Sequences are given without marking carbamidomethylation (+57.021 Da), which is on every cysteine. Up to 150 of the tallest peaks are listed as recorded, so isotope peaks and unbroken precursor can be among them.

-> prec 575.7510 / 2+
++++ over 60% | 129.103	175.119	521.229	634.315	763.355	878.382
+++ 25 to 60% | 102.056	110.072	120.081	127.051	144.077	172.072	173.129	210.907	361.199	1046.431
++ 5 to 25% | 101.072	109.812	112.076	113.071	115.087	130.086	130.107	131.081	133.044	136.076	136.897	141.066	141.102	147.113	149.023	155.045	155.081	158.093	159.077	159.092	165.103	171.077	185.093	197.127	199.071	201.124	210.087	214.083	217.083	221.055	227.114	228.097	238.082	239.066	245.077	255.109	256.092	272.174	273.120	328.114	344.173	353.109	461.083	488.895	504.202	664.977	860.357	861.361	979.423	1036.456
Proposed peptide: NGTN[+0.9840]ELCWR
Probability correct: 99%
Chemical formula: C47H71N15O17S
Calculated monoisotopic mass: 1149.4873 Da
Matched intensity: 56%
Cleavages seen: 8 of 8
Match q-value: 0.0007
Species: Cupriavidus necator
Order not fixed by the main ion series: none
Identified fragments:
y1	175.119
y2	361.199
y3	521.229
y4	634.315
y5	763.355
y6	878.382
y7	979.423
y8	1036.456
b2	172.072
b3	273.120
y1-NH3	158.093
y2-NH3	344.173
y3-NH3	504.202
y6-NH3	861.361
b2-NH3	155.045
b3-H2O	255.109
b3-NH3	256.092
a2	144.077
int(GT-CO)	131.081
int(GT-H2O)	141.066
int(GT)	159.077
int(TN[+0.9840]-H2O)	199.071
int(TN[+0.9840])	217.083
int(N[+0.9840]E)	245.077
immonium E	102.056
immonium C(cam)	133.044
immonium W	159.092

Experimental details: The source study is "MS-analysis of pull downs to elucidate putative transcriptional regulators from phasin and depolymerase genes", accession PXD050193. Source organism: Cupriavidus necator H16. Biotinylated promoter DNA on streptavidin magnetic beads pulled down proteins from French-press lysates. Eluates were separated by SDS-PAGE, then in-gel reduced, alkylated and trypsin-digested, and desalted on C18 StageTips. Analysis used a 50 cm C18 nanoLC column on a Q Exactive HF, DDA top10 HCD. Sample conditions: strain: Re2058/pCB113 (derived from H16); material: promoter pull-down eluate from crude protein extract; medium: mineral salts medium with canola oil and urea; treatment: promoter DNA pull-down. The protease used was trypsin. The mass spectrometer was Q Exactive HF. Fragment m/z values are singly charged equivalents where a charge could be assigned, and as recorded otherwise.